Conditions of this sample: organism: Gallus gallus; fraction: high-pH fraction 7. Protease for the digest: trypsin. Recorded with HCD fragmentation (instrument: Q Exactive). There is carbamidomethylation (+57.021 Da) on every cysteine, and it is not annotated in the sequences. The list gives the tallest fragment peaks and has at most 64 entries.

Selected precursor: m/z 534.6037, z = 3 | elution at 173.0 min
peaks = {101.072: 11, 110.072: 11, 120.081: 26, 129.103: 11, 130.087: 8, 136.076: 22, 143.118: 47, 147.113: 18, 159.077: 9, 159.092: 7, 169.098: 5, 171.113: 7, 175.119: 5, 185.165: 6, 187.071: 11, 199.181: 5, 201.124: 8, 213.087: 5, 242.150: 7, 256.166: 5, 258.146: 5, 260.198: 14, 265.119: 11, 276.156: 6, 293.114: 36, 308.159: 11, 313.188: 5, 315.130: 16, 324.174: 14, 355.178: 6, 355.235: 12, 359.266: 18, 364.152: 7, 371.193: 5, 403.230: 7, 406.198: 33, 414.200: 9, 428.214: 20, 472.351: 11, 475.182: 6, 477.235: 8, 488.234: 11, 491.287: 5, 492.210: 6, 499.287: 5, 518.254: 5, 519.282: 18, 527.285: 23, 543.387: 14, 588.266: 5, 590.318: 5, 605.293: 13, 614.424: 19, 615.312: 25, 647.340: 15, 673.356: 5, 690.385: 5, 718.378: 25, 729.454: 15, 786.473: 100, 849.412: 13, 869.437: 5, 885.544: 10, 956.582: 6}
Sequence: GELPAWVSFPDVER (90%)
Modified residues: none
Molecular formula: C74H108N18O22
Calculated mass: 1600.7886 Da
Bonds covered: 6 of 13
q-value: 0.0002
Precursor neutral mass: 1600.789 Da
Residues the ladder does not order: G1-E2, L3-V7, S8-F9, V12-E13
Marked peaks:
y1: 175.119
y3: 403.230
y4: 518.254
y5: 615.312
y5²⁺: 308.159
y7: 849.412
b2: 187.071
a2: 159.077
immonium F: 120.081
immonium W: 159.092
Probably mixed in: YEIIQAVGDAAIVIK [z=3] - y1 147.113, y2 260.198, b2 293.114, y3 359.266, b3 406.198, y4 472.351, b4 519.282, y5 543.387, y6 614.424, b5 647.340, b6 718.378, y7 729.454, y8 786.473, y9 885.544, y10 956.582